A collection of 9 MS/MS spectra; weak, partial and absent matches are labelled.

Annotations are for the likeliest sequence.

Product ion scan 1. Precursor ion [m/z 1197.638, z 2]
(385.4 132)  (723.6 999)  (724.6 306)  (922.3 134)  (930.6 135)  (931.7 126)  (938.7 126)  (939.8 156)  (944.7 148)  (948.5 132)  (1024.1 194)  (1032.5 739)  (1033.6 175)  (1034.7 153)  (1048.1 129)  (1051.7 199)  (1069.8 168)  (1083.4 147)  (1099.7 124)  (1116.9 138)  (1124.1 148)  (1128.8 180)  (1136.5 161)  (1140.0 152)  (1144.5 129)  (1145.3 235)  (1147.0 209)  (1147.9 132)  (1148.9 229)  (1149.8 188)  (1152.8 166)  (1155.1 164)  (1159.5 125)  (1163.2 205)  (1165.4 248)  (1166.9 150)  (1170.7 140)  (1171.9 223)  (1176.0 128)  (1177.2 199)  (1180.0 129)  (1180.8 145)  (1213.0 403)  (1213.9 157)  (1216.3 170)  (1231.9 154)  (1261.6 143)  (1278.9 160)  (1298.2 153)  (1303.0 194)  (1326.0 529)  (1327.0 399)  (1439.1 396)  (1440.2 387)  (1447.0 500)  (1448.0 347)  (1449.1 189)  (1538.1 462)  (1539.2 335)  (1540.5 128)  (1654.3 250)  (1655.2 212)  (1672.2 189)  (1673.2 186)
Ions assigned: [(385.4, "y3"), (723.6, "y6"), (724.6, "y6 M+1"), (938.7, "b9-18"), (939.8, "b9-17"), (1032.5, "y18^2"), (1051.7, "b10-18"), (1069.8, "b10"), (1213.0, "y10"), (1213.9, "y10 M+1"), (1326.0, "y11"), (1327.0, "y11 M+1"), (1439.1, "y12"), (1440.2, "y12 M+1"), (1538.1, "y13"), (1539.2, "y13 M+1"), (1672.2, "b15"), (1673.2, "b15 M+1")]
Candidate sequences:
1) ETTPQNSVVIIDM(+15.99)NLPLQPLR (confidence 90%)
Modified residues: oxidation on M13; Calculated monoisotopic mass: 2393.2624 Da

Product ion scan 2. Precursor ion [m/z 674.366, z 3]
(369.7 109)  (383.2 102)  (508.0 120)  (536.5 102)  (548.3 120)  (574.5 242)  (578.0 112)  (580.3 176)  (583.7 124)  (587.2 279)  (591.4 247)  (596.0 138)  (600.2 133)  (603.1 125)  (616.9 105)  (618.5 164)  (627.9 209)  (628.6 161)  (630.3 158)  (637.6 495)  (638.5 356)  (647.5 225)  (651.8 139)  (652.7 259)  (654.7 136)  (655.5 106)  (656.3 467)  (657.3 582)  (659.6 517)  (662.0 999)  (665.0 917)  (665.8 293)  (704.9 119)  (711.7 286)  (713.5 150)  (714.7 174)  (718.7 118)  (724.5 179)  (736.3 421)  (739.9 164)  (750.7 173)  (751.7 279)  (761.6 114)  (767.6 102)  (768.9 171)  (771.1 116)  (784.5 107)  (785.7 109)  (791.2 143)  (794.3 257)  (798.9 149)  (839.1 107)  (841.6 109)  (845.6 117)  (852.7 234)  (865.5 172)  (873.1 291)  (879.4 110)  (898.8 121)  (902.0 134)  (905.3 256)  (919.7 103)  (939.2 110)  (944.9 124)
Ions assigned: [(508.0, "b9^2"), (536.5, "b10^2"), (580.3, "b11^2 or y5"), (637.6, "y6"), (750.7, "y7"), (771.1, "b15^2"), (845.6, "y16^2 or y8-18"), (852.7, "b16^2")]
Candidate sequences:
1) SMIIVPEMIGSIIGVYNGK (confidence 90%)
Modified residues: none; Calculated monoisotopic mass: 2020.0737 Da; Organism: Selaginella moellendorffii

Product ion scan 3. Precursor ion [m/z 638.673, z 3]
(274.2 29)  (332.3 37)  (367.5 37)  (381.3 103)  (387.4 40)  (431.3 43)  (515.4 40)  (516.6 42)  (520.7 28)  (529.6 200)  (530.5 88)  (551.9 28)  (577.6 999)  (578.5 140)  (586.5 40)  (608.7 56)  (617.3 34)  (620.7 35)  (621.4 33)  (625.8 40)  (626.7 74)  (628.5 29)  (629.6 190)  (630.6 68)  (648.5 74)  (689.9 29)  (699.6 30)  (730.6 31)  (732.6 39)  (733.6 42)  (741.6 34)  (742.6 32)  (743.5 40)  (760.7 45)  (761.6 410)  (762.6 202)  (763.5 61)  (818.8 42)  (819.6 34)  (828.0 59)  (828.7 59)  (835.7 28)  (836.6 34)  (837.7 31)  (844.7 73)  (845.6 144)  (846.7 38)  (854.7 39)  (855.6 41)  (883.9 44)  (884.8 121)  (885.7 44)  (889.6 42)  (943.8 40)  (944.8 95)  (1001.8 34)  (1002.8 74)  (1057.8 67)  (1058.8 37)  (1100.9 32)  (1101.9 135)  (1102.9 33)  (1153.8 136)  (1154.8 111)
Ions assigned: [(381.3, "b8^2"), (551.9, "b11^2"), (577.6, "y9^2"), (608.7, "b12^2"), (648.5, "b7"), (699.6, "y5"), (761.6, "b8"), (762.6, "b8 M+1"), (884.8, "b16^2"), (1153.8, "y9"), (1154.8, "y9 M+1")]
Candidate sequences:
1) GHGLGPEIPEDLYYLIK (confidence 90%)
Modified residues: none; Calculated monoisotopic mass: 1912.9935 Da; Organism: Selaginella moellendorffii

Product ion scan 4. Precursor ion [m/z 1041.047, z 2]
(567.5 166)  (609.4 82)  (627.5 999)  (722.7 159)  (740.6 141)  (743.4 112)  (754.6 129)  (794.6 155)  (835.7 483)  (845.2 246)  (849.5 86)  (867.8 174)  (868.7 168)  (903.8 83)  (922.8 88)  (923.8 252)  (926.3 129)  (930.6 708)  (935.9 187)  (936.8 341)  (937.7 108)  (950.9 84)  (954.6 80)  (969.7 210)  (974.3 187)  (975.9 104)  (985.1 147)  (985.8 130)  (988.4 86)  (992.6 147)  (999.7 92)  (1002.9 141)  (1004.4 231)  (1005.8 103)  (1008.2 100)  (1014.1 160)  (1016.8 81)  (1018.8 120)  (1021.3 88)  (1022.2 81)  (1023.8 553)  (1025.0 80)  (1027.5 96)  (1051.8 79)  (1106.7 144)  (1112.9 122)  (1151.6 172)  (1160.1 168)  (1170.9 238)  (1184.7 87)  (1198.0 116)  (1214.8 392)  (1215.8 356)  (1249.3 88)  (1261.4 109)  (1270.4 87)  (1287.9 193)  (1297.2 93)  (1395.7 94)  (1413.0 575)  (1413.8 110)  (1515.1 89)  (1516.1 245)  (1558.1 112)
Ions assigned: [(567.5, "y5"), (740.6, "a7"), (794.6, "y7"), (867.8, "b8"), (1051.8, "y9"), (1214.8, "y10"), (1215.8, "y10 M+1"), (1287.9, "b11"), (1515.1, "b13")]
Candidate sequences:
1) LLLLADEVYQENIYAEGK (confidence 90%)
Modified residues: none; Calculated monoisotopic mass: 2080.0728 Da

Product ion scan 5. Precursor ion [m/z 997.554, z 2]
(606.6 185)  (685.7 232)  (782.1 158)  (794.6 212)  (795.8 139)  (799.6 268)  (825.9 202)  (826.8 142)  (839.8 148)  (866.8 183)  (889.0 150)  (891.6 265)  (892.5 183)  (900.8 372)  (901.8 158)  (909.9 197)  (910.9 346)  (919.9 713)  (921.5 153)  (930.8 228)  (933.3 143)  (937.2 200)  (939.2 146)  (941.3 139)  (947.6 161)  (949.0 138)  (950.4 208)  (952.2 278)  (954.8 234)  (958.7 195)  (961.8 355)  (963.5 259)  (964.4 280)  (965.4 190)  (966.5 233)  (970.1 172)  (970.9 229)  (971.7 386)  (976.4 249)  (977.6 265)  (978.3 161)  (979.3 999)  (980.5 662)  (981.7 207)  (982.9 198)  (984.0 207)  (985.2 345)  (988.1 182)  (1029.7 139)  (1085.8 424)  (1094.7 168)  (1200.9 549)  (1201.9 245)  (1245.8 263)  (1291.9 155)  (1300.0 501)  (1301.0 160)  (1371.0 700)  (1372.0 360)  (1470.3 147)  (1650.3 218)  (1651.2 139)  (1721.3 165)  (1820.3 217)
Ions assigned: [(606.6, "b7-18"), (685.7, "y7"), (794.6, "b9"), (799.6, "y8"), (891.6, "b10-18"), (892.5, "b10-18 M+1"), (900.8, "y9"), (901.8, "y9 M+1"), (909.9, "b10"), (919.9, "y19^2"), (954.8, "y10-17"), (971.7, "y10"), (1085.8, "y11"), (1094.7, "b12"), (1200.9, "y12"), (1201.9, "y12 M+1"), (1291.9, "b14-18"), (1300.0, "y13"), (1301.0, "y13 M+1"), (1371.0, "y14"), (1372.0, "y14 M+1"), (1470.3, "y15"), (1650.3, "b18"), (1651.2, "b18 M+1"), (1721.3, "b19"), (1820.3, "b20")]
Candidate sequences:
1) GVPVATVAVDNATNGGLLAVR (confidence 99%)
Modified residues: none; Calculated monoisotopic mass: 1993.0956 Da

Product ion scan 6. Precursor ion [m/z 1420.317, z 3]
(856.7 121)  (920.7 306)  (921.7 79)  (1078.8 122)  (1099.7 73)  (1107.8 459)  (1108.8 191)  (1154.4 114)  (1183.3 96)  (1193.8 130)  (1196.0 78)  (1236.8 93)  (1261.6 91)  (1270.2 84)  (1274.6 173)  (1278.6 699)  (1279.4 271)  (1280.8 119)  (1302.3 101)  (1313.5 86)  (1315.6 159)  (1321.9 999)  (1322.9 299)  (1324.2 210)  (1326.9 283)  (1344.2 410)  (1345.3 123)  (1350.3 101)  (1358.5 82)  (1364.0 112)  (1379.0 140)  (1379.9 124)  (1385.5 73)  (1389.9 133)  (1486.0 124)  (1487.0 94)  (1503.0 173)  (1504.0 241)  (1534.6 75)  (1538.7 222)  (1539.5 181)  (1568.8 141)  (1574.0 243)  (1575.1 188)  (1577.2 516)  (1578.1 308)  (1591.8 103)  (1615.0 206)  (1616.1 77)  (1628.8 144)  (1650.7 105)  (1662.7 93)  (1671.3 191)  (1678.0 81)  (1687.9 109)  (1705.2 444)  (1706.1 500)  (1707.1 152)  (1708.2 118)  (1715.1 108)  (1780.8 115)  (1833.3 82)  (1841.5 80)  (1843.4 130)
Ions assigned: [(920.7, "y9"), (1078.8, "y11"), (1107.8, "b9"), (1108.8, "b9 M+1"), (1193.8, "y12"), (1278.6, "y24^2"), (1322.9, "y13"), (1389.9, "b13"), (1486.0, "y14"), (1487.0, "y14 M+1"), (1503.0, "b14"), (1574.0, "b15"), (1575.1, "b15 M+1"), (1577.2, "y31^2"), (1615.0, "y15"), (1616.1, "y15 M+1"), (1650.7, "y32^2"), (1705.2, "b16"), (1706.1, "b16 M+1"), (1780.8, "y34^2")]
Candidate sequences:
1) DGLHYNPYFPGGAIAMPQILM(+15.99)DGAVEYEDGTPATASQM(+15.99)AK (confidence 80%)
2) DGLHYNPYFPGGAIAM(+15.99)PQILMDGAVEYEDGTPATASQM(+15.99)AK (confidence 5%)
Positional isomers that this scan does not fully resolve.

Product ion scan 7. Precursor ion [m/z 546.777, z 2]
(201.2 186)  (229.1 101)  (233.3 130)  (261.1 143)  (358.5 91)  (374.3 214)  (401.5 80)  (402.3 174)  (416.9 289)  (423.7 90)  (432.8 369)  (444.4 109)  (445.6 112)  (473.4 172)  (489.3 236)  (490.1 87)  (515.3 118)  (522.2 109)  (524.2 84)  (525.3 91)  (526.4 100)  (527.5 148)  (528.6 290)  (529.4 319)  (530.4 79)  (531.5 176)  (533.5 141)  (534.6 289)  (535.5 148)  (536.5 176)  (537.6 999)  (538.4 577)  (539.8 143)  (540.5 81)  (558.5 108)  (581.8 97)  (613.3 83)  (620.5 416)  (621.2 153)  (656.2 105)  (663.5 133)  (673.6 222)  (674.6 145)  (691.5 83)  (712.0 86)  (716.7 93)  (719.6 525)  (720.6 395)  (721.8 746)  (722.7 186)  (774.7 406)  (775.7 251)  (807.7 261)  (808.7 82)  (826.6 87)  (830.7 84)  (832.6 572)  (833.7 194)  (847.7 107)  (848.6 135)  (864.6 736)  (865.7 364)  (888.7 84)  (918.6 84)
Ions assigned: [(201.2, "a2"), (402.3, "y4"), (432.8, "y9^2"), (526.4, "b6-18"), (537.6, "precursor-18^2"), (663.5, "y6"), (673.6, "b7-18"), (691.5, "b7"), (807.7, "y8"), (808.7, "y8 M+1"), (847.7, "b9"), (864.6, "y9"), (865.7, "y9 M+1"), (918.6, "b10")]
Candidate sequences:
1) DLGSGNFGVAR (confidence 99%)
Modified residues: none; Calculated monoisotopic mass: 1091.5360 Da

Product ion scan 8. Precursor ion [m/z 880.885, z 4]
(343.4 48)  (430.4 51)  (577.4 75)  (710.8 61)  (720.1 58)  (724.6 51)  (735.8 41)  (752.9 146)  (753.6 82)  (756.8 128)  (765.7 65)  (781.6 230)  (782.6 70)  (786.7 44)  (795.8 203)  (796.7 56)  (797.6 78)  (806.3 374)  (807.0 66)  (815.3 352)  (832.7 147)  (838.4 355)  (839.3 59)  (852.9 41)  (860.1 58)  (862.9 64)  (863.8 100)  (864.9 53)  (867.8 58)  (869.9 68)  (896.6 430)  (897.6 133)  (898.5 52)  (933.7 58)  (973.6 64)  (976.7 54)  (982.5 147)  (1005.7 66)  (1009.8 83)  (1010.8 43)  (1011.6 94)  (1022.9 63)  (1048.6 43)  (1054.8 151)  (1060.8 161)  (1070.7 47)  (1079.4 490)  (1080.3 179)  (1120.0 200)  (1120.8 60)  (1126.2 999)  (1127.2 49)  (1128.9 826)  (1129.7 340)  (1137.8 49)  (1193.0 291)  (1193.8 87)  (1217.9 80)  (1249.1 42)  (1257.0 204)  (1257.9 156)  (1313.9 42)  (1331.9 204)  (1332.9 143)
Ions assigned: [(343.4, "y3"), (577.4, "y5"), (752.9, "b19^3"), (781.6, "y7"), (782.6, "y7 M+1"), (838.4, "b21^3"), (896.6, "b15^2 or y8"), (1079.4, "b18^2"), (1128.9, "b19^2"), (1193.0, "b20^2")]
Candidate sequences:
1) GM(+15.99)DEHEEEGQEEEVFHDLVQQLDGFSM(+15.99)PVK (confidence 90%)
Modified residues: oxidation on M2 and oxidation on M27; Calculated monoisotopic mass: 3519.5082 Da; Organism: Selaginella moellendorffii

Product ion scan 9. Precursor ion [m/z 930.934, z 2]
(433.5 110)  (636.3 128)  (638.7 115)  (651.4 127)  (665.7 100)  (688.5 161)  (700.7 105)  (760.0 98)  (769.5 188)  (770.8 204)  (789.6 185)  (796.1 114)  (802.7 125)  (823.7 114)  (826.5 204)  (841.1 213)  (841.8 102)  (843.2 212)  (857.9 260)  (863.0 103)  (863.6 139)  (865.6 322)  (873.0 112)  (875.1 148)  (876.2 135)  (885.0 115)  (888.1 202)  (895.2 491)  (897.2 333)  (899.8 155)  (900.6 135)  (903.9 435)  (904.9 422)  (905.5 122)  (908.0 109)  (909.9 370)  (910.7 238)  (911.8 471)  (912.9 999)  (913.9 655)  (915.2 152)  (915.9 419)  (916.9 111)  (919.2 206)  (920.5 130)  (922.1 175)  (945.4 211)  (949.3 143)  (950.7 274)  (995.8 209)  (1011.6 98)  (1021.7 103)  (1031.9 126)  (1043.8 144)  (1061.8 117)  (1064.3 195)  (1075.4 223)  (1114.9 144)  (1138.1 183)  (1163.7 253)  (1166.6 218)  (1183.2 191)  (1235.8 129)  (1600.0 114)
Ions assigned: [(433.5, "y5"), (760.0, "y18^2"), (769.5, "b10"), (911.8, "b12"), (922.1, "precursor-18^2"), (950.7, "y10"), (1021.7, "y11"), (1163.7, "y13")]
Candidate sequences:
1) EAAAAAAAAAAAESEGDGGTAK (confidence 90%)
Modified residues: none; Calculated monoisotopic mass: 1859.8497 Da; Organism: Selaginella moellendorffii

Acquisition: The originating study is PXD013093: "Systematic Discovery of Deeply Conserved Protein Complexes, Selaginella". The material is from Selaginella moellendorffii. Cleaved with trypsin. Recorded on Orbitrap Fusion Lumos. Fragment m/z values are accurate only to about 0.5.